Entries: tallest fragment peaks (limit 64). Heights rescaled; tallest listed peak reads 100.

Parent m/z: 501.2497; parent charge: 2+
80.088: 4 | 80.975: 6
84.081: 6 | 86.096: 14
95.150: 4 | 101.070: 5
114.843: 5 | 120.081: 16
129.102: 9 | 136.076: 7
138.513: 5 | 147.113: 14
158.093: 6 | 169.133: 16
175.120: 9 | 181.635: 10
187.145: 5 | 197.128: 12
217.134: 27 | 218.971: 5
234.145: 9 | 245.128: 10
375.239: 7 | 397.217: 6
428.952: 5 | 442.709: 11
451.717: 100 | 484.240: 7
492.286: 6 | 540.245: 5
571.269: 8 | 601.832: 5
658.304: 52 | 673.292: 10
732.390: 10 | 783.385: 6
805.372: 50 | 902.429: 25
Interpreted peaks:
m/z 451.717: y(8)++
m/z 658.304: y(6)
m/z 805.372: y(7)
m/z 217.134: internal PF-CO
m/z 902.429: y(8)
m/z 169.133: a(2)
m/z 120.081: imm. F
m/z 147.113: y(1)
m/z 197.128: b(2)
m/z 442.709: y(8)-H2O++
m/z 245.128: internal PF
m/z 129.102: y(1)-H2O
m/z 234.145: y(2)
m/z 571.269: y(5)
m/z 484.240: y(4)
m/z 136.076: imm. Y
m/z 84.081: imm. K-NH3
Candidates: {"VPFSSSYSK": 0.99}
Calculated mass: 1000.4866 Da
Explained intensity: 73%
Backbone bonds with an ion: 7 of 8
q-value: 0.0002
Neutral mass: 1000.485 Da
Residues whose order the peaks leave open: S6-Y7

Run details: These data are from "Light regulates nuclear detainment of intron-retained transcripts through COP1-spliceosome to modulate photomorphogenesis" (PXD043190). Species sampled: Arabidopsis thaliana. The study asks how light and the E3 ligase COP1 control intron retention and nuclear detainment of intron-retained transcripts through the spliceosome during Arabidopsis seedling photomorphogenesis. For this proteomics part, tagged dominant cop1-6 suppressor proteins (DCS1–DCS6) were immunoprecipitated from overexpression lines, and co-purified proteins were identified to define the DCS interactomes and their links to the spliceosome. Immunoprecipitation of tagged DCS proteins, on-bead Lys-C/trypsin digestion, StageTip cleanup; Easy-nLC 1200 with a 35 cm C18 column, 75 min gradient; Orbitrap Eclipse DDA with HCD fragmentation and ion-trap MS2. The proteins were cleaved with trypsin. MS2 fragmentation method: HCD.